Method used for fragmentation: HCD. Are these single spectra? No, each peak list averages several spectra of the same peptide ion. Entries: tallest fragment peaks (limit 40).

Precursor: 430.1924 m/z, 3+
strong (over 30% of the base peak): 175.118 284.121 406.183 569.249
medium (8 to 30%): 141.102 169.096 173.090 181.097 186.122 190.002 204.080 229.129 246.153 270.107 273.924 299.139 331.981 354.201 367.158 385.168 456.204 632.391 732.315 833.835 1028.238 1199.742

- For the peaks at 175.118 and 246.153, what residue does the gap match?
  Taking the difference yields 71.035, in agreement with alanine (A), residue mass 71.037.

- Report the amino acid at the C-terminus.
  R (arginine).

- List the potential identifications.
  #1 PADTATYYC[+57.0215]AR (99%)

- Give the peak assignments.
  141.10  a(2)
169.10  b(2)
173.09  int TA
175.12  y(1)
229.13  y(2)-NH3
246.15  y(2)
284.12  b(3)
367.16  b(4)-H2O
385.17  b(4)
406.18  y(3)
456.20  b(5)
569.25  y(4)
732.32  y(5)